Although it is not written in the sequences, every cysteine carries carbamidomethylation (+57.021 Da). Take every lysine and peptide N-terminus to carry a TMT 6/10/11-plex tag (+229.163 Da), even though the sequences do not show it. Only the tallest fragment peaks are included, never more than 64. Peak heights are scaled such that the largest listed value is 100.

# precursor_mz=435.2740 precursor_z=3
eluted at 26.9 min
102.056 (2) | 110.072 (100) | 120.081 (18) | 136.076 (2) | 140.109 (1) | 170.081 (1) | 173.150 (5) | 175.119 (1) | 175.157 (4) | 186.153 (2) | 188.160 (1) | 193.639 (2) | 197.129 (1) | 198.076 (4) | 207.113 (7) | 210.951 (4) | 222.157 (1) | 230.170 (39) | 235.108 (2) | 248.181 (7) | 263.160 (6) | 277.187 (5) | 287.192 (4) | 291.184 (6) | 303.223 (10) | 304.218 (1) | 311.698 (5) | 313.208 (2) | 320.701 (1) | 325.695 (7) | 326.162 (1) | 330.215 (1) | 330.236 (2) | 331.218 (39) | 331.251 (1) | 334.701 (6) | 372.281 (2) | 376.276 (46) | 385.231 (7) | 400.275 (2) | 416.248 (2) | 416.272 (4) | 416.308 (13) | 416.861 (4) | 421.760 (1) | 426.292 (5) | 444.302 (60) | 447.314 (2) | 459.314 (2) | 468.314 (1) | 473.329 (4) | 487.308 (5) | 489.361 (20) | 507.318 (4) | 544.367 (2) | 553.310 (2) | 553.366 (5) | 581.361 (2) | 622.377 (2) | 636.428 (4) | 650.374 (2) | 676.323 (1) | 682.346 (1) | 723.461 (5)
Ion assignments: 376.28: y1 +K; 489.36: y2 +I; 636.43: y3 +F; 723.46: y4 +S; 487.31: y6(2+) +LH; 331.22: b1 +T; 444.30: b2 +L; 581.36: b3 +H; 291.18: b3(2+); 334.70: b4(2+) +S; 421.76: y5-18(2+); 426.29: b2-18; 325.70: b4-18(2+); 303.22: a1; 416.31: a2; 553.37: a3; 207.11: int(SF-28); 235.11: int(SF); 110.07: imm H; 120.08: imm F; 230.17: intact tag
Plausible peptides:
1. TLHSFIK: almost certain, 99%
Modified residues: only the fixed ones
Theoretical neutral mass: 1302.8066 Da
Bond coverage: 6 of 6
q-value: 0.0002

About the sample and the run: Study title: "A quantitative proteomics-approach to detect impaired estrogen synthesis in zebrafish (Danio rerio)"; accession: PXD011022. The biological source of the sample is Danio rerio. The sample: material: testis; time: 21 days exposure. Proteins were cut into peptides with trypsin. Spectrometer: Q Exactive.